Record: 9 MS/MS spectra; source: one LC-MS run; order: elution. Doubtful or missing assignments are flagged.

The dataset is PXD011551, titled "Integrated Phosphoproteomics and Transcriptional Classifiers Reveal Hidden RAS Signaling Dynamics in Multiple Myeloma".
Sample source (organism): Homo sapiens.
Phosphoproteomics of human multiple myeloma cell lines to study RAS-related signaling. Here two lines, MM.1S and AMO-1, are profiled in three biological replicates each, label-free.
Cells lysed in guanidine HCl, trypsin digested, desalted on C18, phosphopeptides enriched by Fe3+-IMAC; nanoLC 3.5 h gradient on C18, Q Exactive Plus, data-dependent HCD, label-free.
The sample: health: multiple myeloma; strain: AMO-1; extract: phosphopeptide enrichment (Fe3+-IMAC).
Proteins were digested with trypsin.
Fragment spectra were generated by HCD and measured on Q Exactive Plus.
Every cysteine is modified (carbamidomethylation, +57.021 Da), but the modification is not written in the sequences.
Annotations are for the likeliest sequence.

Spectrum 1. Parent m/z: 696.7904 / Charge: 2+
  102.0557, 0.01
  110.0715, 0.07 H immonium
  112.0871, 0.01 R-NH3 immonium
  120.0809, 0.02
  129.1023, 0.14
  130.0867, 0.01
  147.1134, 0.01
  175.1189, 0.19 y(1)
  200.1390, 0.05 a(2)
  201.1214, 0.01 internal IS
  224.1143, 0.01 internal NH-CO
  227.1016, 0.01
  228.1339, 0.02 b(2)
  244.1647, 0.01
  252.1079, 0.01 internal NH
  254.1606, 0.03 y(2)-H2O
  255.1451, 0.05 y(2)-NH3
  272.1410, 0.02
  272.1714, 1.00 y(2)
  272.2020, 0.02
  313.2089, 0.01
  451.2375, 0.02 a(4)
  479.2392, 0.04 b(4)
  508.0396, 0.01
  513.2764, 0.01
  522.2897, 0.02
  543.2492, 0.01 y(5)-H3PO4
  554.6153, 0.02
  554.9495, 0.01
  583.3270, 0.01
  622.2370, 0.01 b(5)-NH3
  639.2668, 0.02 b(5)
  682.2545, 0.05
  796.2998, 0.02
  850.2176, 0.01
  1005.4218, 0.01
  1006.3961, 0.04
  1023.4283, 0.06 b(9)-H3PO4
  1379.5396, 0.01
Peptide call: NLNHCISS[Phospho]DPR
Est. probability: 50%
Lower-ranked matches: NLNHCIS[Phospho]SDPR (50%)
Organism: Homo sapiens

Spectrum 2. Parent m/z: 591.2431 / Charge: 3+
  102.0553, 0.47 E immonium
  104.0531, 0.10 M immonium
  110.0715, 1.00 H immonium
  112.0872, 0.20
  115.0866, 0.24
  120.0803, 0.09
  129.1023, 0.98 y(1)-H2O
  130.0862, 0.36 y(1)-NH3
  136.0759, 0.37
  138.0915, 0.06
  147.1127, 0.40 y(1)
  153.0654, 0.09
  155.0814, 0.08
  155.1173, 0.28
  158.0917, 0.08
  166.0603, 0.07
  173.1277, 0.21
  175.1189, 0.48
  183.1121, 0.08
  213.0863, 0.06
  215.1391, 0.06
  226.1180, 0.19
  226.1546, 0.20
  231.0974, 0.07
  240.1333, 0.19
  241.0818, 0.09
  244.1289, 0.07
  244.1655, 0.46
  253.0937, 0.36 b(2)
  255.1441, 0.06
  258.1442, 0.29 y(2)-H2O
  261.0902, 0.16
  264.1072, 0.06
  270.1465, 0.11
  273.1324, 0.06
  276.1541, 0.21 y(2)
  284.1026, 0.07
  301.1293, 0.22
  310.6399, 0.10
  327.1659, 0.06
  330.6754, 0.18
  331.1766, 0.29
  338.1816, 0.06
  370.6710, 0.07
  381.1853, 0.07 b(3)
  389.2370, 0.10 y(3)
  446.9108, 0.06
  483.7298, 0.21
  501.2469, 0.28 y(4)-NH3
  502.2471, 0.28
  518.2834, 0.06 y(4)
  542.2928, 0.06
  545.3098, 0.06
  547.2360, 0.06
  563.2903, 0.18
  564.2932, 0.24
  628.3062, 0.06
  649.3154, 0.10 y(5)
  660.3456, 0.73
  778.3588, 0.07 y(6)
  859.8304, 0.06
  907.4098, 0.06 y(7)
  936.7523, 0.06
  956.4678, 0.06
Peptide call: HDKS[Phospho]STEEEMEIEK
Est. probability: 40%
Lower-ranked matches: HDKSS[Phospho]TEEEMEIEK (30%); HDKSST[Phospho]EEEMEIEK (25%)
Organism: Homo sapiens

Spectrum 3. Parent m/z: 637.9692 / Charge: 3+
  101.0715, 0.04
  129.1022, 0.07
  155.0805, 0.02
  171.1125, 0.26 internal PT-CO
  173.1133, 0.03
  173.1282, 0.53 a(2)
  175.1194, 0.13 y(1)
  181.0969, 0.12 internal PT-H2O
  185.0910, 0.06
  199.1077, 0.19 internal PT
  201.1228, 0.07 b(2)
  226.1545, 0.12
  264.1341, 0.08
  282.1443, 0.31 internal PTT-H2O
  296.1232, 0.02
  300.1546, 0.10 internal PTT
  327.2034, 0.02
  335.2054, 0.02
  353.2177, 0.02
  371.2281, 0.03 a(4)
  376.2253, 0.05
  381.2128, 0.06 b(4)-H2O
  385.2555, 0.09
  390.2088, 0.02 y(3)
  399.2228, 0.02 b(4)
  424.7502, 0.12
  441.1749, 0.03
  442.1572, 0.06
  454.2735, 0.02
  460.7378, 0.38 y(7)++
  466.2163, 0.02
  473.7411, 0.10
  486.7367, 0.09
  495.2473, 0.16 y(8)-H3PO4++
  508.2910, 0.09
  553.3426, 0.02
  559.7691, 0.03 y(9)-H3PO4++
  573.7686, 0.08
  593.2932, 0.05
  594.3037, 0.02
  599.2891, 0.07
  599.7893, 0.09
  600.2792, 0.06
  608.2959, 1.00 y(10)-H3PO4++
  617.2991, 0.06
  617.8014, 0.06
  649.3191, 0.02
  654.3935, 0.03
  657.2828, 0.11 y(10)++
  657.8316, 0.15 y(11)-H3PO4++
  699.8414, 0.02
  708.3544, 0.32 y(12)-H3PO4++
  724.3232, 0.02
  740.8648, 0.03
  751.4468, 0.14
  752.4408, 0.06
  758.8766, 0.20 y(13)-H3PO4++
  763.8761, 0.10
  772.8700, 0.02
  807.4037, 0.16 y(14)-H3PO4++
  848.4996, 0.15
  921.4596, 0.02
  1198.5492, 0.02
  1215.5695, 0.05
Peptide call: SLPTTVPES[Phospho]PNYRNTR
Est. probability: 99%
Formula: C78H127N24O30P
Calculated mass: 1910.8888 Da
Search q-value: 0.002
Organism: Homo sapiens

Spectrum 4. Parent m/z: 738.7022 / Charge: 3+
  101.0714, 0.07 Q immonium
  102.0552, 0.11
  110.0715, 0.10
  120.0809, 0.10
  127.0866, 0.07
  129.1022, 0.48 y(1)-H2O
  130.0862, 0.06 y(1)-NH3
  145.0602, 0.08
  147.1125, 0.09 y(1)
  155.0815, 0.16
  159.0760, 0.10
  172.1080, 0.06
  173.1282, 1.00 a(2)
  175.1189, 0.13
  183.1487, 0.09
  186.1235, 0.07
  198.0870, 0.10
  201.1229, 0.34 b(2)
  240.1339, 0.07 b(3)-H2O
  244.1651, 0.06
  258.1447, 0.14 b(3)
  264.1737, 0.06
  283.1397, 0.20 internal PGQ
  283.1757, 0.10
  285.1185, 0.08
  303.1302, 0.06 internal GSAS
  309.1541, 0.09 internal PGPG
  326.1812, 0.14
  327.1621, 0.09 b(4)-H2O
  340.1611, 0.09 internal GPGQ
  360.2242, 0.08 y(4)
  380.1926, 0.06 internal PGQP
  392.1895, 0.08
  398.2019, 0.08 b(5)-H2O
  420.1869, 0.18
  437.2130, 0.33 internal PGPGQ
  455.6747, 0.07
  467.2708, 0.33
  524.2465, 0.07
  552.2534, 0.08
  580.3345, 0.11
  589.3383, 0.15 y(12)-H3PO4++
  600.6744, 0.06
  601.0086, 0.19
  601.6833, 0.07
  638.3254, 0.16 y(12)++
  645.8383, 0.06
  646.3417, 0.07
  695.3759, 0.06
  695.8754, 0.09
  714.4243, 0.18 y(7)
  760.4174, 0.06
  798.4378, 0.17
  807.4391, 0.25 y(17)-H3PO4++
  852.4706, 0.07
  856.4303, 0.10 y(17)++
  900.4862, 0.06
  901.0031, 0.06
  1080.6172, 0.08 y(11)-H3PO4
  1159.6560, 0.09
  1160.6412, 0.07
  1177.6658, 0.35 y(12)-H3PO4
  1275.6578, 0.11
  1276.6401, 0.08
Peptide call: SLGSASPGPGQPPLSS[Phospho]PTRGGVK
Est. probability: 75%
Lower-ranked matches: SLGSASPGPGQPPLS[Phospho]SPTRGGVK (15%)
Organism: Homo sapiens

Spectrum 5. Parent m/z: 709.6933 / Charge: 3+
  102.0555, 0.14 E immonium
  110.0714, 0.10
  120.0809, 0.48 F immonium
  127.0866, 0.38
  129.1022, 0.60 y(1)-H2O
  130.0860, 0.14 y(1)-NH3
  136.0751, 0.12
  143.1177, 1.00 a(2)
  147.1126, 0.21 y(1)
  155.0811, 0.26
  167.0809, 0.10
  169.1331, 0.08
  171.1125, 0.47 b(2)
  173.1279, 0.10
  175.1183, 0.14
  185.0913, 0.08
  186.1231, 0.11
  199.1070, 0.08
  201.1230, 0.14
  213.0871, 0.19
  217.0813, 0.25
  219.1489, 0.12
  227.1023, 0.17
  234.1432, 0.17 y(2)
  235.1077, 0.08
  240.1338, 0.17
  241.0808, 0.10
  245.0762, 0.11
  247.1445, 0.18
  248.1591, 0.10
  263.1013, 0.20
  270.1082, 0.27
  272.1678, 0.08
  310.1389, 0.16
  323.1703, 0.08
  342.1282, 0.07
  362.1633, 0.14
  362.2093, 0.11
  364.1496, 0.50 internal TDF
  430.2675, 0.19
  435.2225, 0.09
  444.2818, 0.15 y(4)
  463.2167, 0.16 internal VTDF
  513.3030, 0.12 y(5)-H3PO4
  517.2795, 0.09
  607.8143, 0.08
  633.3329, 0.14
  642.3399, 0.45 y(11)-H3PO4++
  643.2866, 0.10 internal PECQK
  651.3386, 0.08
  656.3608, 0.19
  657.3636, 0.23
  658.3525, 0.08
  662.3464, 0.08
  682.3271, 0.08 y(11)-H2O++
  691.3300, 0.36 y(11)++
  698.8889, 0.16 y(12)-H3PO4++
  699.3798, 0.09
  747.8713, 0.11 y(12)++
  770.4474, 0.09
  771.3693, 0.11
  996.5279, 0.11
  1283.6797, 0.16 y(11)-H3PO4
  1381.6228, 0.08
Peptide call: AVTDFVIPECQKKS[Phospho]PISK
Est. probability: 90%
Formula: C91H152N23O31PS
Calculated mass: 2126.0483 Da
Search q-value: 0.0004
Organism: Homo sapiens

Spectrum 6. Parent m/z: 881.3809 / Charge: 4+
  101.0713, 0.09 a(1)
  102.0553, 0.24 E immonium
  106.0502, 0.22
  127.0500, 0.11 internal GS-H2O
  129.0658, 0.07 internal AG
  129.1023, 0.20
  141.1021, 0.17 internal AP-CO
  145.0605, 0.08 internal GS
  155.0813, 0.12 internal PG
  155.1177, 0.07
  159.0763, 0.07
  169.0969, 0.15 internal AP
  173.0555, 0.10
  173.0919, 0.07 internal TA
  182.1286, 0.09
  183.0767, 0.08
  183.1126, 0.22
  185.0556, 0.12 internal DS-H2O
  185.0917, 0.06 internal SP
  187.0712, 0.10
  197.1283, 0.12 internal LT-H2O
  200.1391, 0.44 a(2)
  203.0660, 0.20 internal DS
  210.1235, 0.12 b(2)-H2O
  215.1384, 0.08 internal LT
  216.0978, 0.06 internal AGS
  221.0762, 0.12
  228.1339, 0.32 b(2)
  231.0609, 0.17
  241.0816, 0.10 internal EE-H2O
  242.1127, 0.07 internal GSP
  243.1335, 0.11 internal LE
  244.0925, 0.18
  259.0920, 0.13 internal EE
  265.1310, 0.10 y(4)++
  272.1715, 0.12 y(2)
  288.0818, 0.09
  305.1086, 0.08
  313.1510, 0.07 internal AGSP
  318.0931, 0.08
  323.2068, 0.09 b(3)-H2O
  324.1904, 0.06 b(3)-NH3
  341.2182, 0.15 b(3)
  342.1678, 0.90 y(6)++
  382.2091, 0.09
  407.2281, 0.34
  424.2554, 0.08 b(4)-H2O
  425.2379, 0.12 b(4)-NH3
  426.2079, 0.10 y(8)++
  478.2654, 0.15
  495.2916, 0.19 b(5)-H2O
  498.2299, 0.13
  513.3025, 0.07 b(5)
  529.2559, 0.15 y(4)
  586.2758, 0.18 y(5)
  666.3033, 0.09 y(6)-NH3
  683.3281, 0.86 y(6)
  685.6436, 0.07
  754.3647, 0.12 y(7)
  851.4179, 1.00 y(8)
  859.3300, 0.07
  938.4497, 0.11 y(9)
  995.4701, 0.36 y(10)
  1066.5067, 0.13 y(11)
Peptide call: QVLTAPGS[Phospho]AGQPRS[Phospho]EDEDSLEEAGSPAPGPCPR
Est. probability: 35%
Lower-ranked matches: QVLTAPGS[Phospho]AGQPRSEDEDS[Phospho]LEEAGSPAPGPCPR (35%); QVLTAPGSAGQPRS[Phospho]EDEDS[Phospho]LEEAGSPAPGPCPR (20%)
Organism: Homo sapiens

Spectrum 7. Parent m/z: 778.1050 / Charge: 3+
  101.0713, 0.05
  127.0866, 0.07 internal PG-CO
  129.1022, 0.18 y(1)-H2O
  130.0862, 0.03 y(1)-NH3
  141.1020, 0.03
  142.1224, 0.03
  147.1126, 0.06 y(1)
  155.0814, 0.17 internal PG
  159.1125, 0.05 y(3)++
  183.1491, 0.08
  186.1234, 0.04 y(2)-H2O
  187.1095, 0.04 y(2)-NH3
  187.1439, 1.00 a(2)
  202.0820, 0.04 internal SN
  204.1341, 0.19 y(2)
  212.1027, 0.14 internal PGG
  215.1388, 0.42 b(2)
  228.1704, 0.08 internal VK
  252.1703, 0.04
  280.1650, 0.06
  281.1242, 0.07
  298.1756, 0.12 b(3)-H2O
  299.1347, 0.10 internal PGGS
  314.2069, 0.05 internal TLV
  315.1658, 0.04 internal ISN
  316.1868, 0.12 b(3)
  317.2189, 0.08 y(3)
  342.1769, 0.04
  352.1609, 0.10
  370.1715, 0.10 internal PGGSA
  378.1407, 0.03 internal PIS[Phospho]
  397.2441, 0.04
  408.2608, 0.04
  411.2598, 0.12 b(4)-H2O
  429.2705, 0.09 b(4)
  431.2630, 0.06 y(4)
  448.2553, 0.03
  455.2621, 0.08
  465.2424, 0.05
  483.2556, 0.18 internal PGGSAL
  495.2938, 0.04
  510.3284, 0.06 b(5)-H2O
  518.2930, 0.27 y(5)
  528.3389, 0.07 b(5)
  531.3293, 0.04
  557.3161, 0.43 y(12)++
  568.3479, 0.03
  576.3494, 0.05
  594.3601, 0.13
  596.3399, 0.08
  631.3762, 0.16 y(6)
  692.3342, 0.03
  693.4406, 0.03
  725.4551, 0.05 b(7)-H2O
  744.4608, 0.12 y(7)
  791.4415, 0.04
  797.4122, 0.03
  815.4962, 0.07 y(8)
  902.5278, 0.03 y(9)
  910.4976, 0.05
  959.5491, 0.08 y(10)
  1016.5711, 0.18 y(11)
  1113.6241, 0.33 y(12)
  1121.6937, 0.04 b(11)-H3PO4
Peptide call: TITLVKSPIS[Phospho]VPGGSALISNLGK
Est. probability: 55%
Lower-ranked matches: TITLVKS[Phospho]PISVPGGSALISNLGK (40%)
Organism: Homo sapiens

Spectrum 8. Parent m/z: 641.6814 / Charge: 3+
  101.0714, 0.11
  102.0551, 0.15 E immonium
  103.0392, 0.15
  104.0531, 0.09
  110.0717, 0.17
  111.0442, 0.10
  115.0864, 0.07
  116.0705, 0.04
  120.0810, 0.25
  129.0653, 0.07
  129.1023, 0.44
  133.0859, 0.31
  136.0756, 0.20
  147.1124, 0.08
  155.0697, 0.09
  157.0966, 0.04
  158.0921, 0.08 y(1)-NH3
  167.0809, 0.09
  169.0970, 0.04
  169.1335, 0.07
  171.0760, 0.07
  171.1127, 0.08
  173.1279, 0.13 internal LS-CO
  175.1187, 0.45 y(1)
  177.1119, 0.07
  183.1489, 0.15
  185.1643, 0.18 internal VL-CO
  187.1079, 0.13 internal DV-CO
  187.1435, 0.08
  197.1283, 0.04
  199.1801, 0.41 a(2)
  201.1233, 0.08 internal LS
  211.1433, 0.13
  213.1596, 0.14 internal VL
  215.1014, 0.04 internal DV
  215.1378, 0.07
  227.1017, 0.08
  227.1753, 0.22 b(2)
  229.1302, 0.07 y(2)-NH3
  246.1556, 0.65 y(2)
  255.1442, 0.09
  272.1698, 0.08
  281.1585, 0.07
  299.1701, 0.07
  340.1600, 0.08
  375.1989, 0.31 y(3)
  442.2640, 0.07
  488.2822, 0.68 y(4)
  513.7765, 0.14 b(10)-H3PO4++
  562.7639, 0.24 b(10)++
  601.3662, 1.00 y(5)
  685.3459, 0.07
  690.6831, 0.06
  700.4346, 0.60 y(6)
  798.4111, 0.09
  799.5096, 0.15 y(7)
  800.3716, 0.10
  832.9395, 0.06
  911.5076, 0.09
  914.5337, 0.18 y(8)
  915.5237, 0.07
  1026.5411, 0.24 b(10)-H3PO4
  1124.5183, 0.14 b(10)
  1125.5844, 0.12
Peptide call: LLSTKGDT[Phospho]LDVVLLEAR
Est. probability: 40%
Lower-ranked matches: LLS[Phospho]TKGDTLDVVLLEAR (35%); LLST[Phospho]KGDTLDVVLLEAR (20%)
Organism: Homo sapiens

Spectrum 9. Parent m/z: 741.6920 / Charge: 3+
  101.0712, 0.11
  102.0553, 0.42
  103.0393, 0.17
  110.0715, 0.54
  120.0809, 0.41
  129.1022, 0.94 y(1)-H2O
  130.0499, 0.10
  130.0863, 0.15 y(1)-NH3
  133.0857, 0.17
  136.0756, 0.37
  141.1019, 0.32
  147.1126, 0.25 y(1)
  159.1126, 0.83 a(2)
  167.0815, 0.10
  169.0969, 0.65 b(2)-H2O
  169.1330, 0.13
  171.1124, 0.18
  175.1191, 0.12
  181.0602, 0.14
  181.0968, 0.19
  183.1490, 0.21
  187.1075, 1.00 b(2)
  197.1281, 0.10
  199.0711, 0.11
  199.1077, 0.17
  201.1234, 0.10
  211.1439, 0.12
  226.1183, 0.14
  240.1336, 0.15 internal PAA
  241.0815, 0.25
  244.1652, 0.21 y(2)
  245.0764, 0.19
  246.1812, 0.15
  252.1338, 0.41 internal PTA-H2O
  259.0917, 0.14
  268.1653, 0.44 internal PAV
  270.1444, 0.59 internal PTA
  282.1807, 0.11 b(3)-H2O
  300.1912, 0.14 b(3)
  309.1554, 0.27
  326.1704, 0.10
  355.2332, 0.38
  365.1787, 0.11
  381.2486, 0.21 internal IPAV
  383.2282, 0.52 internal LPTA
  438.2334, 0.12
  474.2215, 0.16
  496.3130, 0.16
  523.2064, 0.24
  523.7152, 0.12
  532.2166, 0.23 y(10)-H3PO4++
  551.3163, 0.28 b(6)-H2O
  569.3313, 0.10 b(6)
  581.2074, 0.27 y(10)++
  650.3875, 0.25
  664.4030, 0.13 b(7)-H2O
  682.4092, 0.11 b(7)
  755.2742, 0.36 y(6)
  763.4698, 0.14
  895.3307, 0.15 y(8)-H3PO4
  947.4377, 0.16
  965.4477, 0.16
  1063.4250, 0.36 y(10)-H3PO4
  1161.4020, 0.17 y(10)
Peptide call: SVLPTAIPAVLPAAS[Phospho]PCSS[Phospho]PK
Est. probability: 70%
Lower-ranked matches: SVLPTAIPAVLPAAS[Phospho]PCS[Phospho]SPK (20%)
Organism: Homo sapiens